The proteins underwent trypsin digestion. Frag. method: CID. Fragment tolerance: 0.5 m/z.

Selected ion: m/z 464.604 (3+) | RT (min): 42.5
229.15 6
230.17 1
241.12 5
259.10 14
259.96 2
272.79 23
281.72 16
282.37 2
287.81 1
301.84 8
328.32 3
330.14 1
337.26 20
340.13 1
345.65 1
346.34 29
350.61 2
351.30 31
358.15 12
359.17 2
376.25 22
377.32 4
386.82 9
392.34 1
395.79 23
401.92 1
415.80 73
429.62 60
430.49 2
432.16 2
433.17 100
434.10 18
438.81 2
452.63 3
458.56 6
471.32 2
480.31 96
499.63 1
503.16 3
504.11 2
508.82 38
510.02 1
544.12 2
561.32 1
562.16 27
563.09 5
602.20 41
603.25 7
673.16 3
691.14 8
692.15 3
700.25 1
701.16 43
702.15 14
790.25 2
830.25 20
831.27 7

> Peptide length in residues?
A total of 8 residues.

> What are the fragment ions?
m/z 376.25: y1 +K[TMT6plex]
m/z 433.17: y2 +G
m/z 562.16: y3 +E
m/z 281.72: y3 2+
m/z 691.14: y4 +E
m/z 346.34: y4 2+
m/z 790.25: y5 +V
m/z 395.79: y5 2+
m/z 503.16: b2 +[TMT6plex]-C[Carbamidomethyl]I
m/z 602.20: b3 +V
m/z 701.16: b4 +V
m/z 351.30: b4 2+
m/z 830.25: b5 +E
m/z 415.80: b5 2+
m/z 480.31: b6 2+ +E
m/z 508.82: b7 2+ +G
m/z 358.15: y1-H2O
m/z 544.12: y3-H2O
m/z 337.26: y4-H2O 2+
m/z 458.56: parent-H2O 3+
m/z 359.17: y1-H2O isotope
m/z 377.32: y1 isotope
m/z 434.10: y2 isotope
m/z 563.09: y3 isotope
m/z 603.25: b3 isotope
m/z 692.15: y4 isotope
m/z 702.15: b4 isotope
m/z 831.27: b5 isotope

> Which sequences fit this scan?
[TMT6plex]-C[Carbamidomethyl]IVVEEGK[TMT6plex] 99%